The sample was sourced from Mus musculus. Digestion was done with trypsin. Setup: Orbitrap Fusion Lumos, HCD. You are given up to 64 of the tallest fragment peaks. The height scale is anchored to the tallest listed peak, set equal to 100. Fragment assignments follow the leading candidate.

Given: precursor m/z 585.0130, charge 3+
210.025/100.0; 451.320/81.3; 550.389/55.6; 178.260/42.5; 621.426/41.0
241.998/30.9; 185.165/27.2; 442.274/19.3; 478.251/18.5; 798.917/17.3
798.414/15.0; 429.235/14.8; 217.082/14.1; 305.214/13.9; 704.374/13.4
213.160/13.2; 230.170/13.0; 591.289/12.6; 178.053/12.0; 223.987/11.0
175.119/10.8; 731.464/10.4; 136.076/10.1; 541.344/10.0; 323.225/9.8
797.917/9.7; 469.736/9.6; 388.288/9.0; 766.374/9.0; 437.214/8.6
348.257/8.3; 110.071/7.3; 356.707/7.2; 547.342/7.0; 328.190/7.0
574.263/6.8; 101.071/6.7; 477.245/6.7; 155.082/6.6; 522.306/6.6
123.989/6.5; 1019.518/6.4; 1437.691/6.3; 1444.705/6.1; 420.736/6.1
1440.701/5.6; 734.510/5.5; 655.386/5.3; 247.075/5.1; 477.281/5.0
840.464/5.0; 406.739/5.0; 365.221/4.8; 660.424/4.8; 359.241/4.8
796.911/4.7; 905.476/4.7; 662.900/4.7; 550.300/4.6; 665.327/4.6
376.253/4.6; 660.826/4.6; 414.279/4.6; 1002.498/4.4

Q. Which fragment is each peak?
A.
ion	m/z
imm. Q	101.071
a2	185.165
b2	213.160
tag ion	305.214
b3	328.190
b4	429.235
internal PPQN	437.214
y1	451.320
internal PGPPQ	477.245
internal PPQNL	550.300
y2	550.389
internal PGPPQN	591.289
y3	621.426
y10^2	662.900
y4	734.510
b9	905.476
b10-NH3	1002.498
b10	1019.518

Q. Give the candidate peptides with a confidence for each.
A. VLDTPGPPQNLAVK[+304.2071] - 99%

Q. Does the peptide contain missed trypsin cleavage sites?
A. No missed sites.

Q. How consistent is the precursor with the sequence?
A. With a calculated m/z of 585.0108, the error comes to +3.7 ppm.

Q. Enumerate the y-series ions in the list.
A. y1, y2, y3, y4 and y10.

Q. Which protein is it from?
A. Titin (Ttn, A2ASS6), residues 25901 to 25914.